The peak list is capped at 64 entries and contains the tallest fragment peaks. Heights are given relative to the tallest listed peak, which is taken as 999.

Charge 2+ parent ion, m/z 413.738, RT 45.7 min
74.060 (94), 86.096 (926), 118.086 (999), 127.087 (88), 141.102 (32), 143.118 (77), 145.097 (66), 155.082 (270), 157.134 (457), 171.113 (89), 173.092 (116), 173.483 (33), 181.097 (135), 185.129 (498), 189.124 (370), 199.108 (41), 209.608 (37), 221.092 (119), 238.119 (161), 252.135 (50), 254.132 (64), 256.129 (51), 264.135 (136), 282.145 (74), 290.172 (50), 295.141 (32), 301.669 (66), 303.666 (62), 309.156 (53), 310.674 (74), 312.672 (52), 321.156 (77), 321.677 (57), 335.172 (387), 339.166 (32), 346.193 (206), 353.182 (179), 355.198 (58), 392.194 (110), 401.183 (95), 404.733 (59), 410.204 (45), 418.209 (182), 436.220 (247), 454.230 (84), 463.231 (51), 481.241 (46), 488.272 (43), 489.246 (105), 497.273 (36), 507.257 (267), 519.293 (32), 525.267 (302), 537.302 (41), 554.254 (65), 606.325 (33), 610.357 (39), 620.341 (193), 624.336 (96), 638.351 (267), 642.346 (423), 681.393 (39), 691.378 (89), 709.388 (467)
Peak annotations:
74.060 imm. T
86.096 imm. L/I
118.086 y1
127.087 PG-CO internal
145.097 TA-CO internal
155.082 PG internal
157.134 a2
171.113 y2-H2O
173.092 TA internal
181.097 PT-H2O internal
185.129 b2
189.124 y2
199.108 PT internal
238.119 GPT-H2O internal
252.135 PGP internal
256.129 GPT internal
290.172 y3
353.182 PGPT internal
404.733 p-H2O++
454.230 PGPTT internal
488.272 y5
519.293 b6-H2O
525.267 PGPTTA internal
537.302 b6
610.357 a7
620.341 b7-H2O
624.336 y7-H2O
638.351 b7
642.346 y7
681.393 a8
691.378 b8-H2O
709.388 b8
Peptide call: IAPGPTTAV (almost certain)
Mods: none
Formula: C37H63N9O12
Calculated mass: 825.4596 Da
Backbone bonds with an ion: 5 of 8
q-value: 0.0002
Source protein: Protein wntless homolog (WLS, Q5T9L3)
Observed mass: 825.461 Da

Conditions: Sampled organism(s): Homo sapiens. Sample conditions: run type: fraction series; strain: SK-N-MC expressing HLA-A*02:01; material: cells; health: Ewing sarcoma; treatment: interferon gamma; dose: 100 IU/mL; time: 24 h; extract: HLA class I peptides (bb7.2 immunoprecipitation); fraction: 1. The analysis was done without digesting the sample with a protease. Instrument: Orbitrap Fusion (fragmentation by HCD).